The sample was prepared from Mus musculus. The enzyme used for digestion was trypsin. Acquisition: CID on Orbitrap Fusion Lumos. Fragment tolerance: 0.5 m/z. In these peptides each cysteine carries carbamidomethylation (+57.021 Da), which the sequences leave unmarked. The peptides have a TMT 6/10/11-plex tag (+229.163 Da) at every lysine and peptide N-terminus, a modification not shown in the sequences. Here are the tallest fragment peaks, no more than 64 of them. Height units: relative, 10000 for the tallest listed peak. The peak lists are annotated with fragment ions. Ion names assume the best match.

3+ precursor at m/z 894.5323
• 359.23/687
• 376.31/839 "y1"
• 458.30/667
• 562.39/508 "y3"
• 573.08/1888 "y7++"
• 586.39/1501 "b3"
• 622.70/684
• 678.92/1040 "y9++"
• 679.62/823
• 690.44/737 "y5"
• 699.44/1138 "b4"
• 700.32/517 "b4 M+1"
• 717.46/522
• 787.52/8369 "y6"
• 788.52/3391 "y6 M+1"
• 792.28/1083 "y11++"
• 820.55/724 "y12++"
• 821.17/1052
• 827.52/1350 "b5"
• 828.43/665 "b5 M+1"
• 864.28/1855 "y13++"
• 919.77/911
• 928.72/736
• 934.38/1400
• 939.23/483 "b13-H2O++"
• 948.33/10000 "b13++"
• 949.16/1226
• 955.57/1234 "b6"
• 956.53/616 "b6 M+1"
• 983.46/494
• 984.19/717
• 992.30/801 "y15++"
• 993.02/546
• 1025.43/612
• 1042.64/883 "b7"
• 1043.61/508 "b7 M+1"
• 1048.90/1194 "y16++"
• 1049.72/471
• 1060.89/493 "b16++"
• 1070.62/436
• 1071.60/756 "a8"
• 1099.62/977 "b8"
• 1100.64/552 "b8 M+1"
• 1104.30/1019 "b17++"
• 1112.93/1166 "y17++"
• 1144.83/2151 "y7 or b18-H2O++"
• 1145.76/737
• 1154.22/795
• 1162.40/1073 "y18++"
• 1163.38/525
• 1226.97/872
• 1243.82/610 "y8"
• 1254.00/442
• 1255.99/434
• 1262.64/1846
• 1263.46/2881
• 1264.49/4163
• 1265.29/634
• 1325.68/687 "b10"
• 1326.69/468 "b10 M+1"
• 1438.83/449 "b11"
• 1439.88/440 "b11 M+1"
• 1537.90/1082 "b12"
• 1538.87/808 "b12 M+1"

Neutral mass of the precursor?
Neutral mass = 3 × (m/z − 1.00728) = 2680.575 Da.

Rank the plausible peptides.
EVQLQQSGPELVKPGASVK
Match confidence: very high
Runners-up: n/a

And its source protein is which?
Ig heavy chain V region AC38 205.12 (P06330), residues 1 to 19 (not unique: other genes encoding it, 15).

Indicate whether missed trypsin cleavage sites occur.
No site was missed.

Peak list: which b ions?
b3, b4, b5, b6, b7, b8, b10, b11, b12, b13, b16 and b17.

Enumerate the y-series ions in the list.
y1, y3, y5, y6, y7, y8, y9, y11, y12, y13, y15, y16, y17 and y18.